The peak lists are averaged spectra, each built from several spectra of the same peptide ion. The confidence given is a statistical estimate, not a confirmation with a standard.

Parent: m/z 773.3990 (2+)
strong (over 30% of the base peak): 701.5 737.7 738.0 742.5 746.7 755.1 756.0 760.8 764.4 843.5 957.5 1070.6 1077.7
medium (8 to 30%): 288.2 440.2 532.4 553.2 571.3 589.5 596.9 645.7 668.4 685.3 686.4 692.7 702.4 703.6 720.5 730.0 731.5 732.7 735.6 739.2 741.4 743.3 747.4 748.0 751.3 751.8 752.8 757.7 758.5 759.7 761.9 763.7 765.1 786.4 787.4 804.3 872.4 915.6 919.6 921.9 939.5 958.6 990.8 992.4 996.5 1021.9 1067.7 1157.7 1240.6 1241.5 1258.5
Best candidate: SGPFSLNTPIEDIR
Confidence: secure, 99%
Runners-up: none close
Elemental formula: C68H108N18O23
Theoretical neutral mass: 1544.7835 Da
Cleavages seen: 9 of 13
Source protein: Uncharacterized protein C1020.05 (SPCC1020.05, O59759)
Protein positions: 43-56
Protein's organism: Schizosaccharomyces pombe
Order taken from the database: P3-F4, P9-I10, E11-D12, I13-R14
Marked peaks: 742.5 -> y6; 957.5 -> y8; 764.4 -> prec-18^2+; 843.5 -> y7; 701.5 -> y12^2+; 1070.6 -> y9; 288.2 -> y2; 1258.5 -> b12; 1157.7 -> y10; 571.3 -> b6-18; 787.4 -> b8-17; 958.6 -> y8 isotope; 939.5 -> y8-18; 786.4 -> b8-18; 685.3 -> b7-18; 1240.6 -> b12-18; 1241.5 -> b12-18 isotope; 532.4 -> y4; 996.5 -> b10-18; 804.3 -> b8; 730.0 -> y13^2+

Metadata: Source species: Schizosaccharomyces pombe. Fragmented by CID. Fragments were measured at unit resolution, so match them within 0.5 m/z.